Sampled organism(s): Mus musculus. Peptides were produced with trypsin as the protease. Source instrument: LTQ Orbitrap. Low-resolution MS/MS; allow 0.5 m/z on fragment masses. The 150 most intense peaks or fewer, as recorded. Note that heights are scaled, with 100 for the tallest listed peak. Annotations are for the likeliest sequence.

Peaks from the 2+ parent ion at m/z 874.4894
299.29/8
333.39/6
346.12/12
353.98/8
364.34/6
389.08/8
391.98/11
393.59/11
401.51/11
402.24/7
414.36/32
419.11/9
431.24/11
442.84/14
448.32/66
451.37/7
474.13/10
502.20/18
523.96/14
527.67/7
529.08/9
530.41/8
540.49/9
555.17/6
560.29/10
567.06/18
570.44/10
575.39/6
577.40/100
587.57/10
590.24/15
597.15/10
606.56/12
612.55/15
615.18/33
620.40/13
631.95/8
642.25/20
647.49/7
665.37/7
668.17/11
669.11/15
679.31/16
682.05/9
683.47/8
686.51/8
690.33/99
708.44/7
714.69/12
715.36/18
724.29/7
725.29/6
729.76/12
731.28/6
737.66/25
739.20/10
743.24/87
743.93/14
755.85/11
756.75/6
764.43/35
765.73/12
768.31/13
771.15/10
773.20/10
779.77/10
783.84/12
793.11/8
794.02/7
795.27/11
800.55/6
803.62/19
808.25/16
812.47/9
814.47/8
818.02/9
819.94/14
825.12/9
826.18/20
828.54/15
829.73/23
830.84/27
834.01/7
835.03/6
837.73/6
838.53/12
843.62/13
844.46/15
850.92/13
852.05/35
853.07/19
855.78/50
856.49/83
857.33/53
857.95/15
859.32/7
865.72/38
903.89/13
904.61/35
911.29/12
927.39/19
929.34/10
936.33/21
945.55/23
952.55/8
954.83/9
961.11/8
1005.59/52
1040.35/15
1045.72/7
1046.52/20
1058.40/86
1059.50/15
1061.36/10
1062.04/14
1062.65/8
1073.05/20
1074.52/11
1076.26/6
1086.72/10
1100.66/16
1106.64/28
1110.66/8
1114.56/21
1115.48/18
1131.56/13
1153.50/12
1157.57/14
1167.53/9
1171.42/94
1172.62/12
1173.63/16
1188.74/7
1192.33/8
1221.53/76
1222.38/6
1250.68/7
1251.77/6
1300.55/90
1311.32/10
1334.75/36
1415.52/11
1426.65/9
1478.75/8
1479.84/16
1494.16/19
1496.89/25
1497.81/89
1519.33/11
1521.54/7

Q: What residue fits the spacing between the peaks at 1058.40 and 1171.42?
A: Spacing 113.02 -> leucine or isoleucine (L/I), residue mass 113.08.

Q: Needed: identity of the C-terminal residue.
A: Residue: arginine (R).

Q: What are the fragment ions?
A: 448.32 is y4; 577.40 is y5 +E; 690.33 is y6 +I; 803.62 is y7 +L; 402.24 is y7(2+); 904.61 is y8 +T; 1005.59 is y9 +T; 1106.64 is y10 +T; 1221.53 is y11 +D; 1334.75 is y12 +L; 1497.81 is y13 +Y; 414.36 is b3 +IHY; 642.25 is b5 +LD; 743.24 is b6 +T; 844.46 is b7 +T; 945.55 is b8 +T; 1058.40 is b9 +L; 1171.42 is b10 +I; 1300.55 is b11 +E; 1496.89 is b13 +PV; 431.24 is y4-NH3; 560.29 is y5-NH3; 927.39 is b8-H2O; 1478.75 is b13-H2O; 715.36 is a6; 865.72 is precursor-H2O(2+); 1059.50 is b9 13C; 1172.62 is b10 13C; 1222.38 is y11 13C

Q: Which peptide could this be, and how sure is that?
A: IHYLDTTTLIEPVAR(+6)
Assignment confidence: secure, 99%
Other contenders: none in contention

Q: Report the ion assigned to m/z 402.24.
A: m/z 402.24 corresponds to y7(2+), i.e. the last 7 residues (LIEPVAR), charge 2+.

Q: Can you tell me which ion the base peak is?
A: The peak at m/z 577.40 is y5: the last 5 residues (EPVAR), charge 1+.

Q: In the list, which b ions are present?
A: b3, b5, b6, b7, b8, b9, b10, b11 and b13.